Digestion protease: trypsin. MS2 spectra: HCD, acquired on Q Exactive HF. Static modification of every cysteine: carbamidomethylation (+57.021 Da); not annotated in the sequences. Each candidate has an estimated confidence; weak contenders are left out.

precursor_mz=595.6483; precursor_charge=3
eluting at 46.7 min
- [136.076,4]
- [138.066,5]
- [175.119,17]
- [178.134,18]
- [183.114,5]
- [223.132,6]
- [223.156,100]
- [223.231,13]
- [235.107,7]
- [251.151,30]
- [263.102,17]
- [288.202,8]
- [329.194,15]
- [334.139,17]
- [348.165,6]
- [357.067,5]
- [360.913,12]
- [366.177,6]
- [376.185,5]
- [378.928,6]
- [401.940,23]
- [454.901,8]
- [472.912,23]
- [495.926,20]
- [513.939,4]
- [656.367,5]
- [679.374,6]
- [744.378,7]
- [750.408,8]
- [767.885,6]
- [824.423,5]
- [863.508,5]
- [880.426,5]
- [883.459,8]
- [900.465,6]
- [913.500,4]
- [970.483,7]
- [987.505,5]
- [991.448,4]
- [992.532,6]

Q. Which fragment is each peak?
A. 175.12 [y1]; 329.19 [y3]; 656.37 [y7]; 900.47 [y9]; 987.51 [y10]; 767.89 [y15²⁺]; 824.42 [y16²⁺]; 251.15 [b2]; 366.18 [b3]; 883.46 [y9-NH3]; 970.48 [y10-NH3]; 348.17 [b3-H2O]; 223.16 [a2]; 235.11 [DF-CO internal]; 263.10 [DF internal]; 334.14 [DFA internal]; 376.19 [IDF internal]

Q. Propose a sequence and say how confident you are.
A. HIDFALTSPFGGGRPGR
Chance of being right: 0.99
Also possible: -

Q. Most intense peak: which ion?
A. For m/z 223.156, the assignment is a2: the first 2 residues (HI), charge 1+, minus CO.

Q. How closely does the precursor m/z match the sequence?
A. Calculated m/z: 595.6445; error: +6.3 ppm.

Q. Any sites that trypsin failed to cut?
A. Missed cleavages: none.